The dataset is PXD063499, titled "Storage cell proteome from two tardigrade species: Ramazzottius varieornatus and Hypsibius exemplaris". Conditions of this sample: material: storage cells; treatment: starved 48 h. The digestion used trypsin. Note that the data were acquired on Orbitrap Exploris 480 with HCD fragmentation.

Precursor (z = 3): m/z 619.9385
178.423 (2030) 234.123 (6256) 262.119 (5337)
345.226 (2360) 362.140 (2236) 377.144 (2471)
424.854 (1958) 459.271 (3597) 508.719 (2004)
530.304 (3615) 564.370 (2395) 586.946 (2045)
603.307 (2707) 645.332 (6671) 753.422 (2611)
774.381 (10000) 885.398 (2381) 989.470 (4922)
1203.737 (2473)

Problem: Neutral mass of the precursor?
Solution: Mass (neutral) 1856.794 Da, computed as (m/z − 1.00728) × 3.

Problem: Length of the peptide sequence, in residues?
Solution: 16 amino acid residues.

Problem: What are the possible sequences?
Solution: NFDYSNQSQEDANGIR - very high, 99%

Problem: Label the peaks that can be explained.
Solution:
774.381 → y7
645.332 → y6
234.123 → a2
262.119 → b2
989.470 → y9
530.304 → y5
459.271 → y4
377.144 → b3
885.398 → y8-NH3
345.226 → y3